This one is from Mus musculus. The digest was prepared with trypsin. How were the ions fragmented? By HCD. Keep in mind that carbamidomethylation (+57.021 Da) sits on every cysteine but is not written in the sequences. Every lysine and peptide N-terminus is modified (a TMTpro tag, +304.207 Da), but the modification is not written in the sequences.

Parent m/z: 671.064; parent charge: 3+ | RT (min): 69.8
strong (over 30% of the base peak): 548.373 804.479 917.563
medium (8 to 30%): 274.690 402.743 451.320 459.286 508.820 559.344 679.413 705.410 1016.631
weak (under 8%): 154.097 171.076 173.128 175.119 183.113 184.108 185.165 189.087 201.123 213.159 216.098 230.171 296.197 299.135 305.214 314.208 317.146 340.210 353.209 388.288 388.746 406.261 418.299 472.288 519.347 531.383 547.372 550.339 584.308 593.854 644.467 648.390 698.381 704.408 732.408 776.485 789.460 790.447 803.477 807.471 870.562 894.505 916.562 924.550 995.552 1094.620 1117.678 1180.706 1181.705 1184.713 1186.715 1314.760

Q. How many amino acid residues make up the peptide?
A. It has 13 residues.

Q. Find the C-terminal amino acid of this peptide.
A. Lysine [K].

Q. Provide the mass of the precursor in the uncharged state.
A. Computed: 2010.170 Da. Method: (m/z − 1.00728) × 3.

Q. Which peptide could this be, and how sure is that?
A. TIEGVIVTSQMPK - 99%

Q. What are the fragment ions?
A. y1 (451.320), y2 (548.373), y2++ (274.690), y3 (679.413), y3++ (340.210), y4 (807.471), y5 (894.505), y6 (995.552), y7 (1094.620), b1 (406.261), b2 (519.347), b3 (648.390), b4 (705.410), b5 (804.479), b6 (917.563), b7 (1016.631), b8 (1117.678), y4-H2O (789.460), y4-NH3 (790.447), b10-H2O (1314.760), a5 (776.485), internal-TS-H2O (171.076), internal-VT-CO (173.128), internal-VT-H2O (183.113), internal-VI-CO (185.165), internal-TS (189.087), internal-VT (201.123), internal-VI (213.159), internal-SQ (216.098), internal-IVT-H2O (296.197), internal-TSQ-H2O (299.135), internal-IVT (314.208), internal-TSQ (317.146), whole tag (305.214)
Likely co-fragmented peptide: ILLPEPSIR, charge 2, m/z 671.43; its peaks: y1 (175.119), y4 (472.288), b2 (531.383), b3 (644.467), y6 (698.381), b5 (870.562), y8 (924.550)